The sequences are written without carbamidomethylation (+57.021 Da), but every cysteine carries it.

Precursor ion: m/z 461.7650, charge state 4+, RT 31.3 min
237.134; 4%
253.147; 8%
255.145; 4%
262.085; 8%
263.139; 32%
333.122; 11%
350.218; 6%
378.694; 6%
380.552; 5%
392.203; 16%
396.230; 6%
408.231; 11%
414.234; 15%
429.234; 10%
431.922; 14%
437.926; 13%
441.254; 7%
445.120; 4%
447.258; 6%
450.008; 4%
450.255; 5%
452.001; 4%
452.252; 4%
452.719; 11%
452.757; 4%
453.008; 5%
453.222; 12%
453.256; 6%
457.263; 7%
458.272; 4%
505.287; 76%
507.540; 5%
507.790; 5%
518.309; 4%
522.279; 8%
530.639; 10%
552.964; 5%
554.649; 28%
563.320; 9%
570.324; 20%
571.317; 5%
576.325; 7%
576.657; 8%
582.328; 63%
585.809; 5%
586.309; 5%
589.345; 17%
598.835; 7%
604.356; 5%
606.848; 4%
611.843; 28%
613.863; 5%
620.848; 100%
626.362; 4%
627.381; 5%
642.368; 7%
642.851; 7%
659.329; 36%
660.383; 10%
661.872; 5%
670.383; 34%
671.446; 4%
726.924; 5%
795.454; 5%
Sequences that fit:
  VGALRQRFPNTVIHVH (prob. 0.90)
Modifications: none; Molecular formula: C83H134N28O20; Theoretical neutral mass: 1843.0329 Da; Matched intensity: 54%; Backbone bonds with an ion: 7 of 15; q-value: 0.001; Protein: Uncharacterized protein (CHLRE_06g258700v5, A0A2K3DMK8); Measured neutral mass: 1843.031 Da; Stretches of unproven order: A3-N10, V15-H16
Peak assignments:
237.134,y2-H2O
253.147,y4++
255.145,y2
350.218,VIH internal
380.552,b10+++
392.203,y3
414.234,b11+++
447.258,b12+++
457.263,precursor-H2O++++
505.287,y4
530.639,b14+++
563.320,y14+++
570.324,b10++
582.328,y15+++
604.356,y5
611.843,b11-H2O++
620.848,b11++
661.872,b12-NH3++
670.383,b12++
726.924,b13++
795.454,b14++

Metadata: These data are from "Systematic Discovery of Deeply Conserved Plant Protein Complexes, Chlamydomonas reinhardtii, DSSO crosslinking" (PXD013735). This sample is of Chlamydomonas reinhardtii origin. Peptides were generated by digestion with chymotrypsin. Instrument = Orbitrap Fusion Lumos; fragmentation = CID.